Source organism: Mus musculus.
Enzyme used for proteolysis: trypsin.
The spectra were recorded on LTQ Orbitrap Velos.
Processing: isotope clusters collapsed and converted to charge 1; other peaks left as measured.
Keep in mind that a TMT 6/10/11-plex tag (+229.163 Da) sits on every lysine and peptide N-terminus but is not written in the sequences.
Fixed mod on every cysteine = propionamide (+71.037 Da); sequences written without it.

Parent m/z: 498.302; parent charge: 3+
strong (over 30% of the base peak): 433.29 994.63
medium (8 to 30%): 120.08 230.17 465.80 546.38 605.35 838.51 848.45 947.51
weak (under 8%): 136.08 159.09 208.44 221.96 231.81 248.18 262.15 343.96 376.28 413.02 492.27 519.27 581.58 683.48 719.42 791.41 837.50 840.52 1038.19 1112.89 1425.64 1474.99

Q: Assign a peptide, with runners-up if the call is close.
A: DFIWGVIGK [near certain, 99%]

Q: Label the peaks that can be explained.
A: 120.08 [Imm-F] | 159.09 [Imm-W] | 230.17 [tag ion] | 376.28 [y1] | 433.29 [y2] | 492.27 [b2] | 546.38 [y3] | 605.35 [b3] | 791.41 [b4] | 848.45 [b5] | 947.51 [b6]

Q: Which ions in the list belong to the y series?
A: y1, y2 and y3.

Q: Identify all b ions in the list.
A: b2, b3, b4, b5 and b6.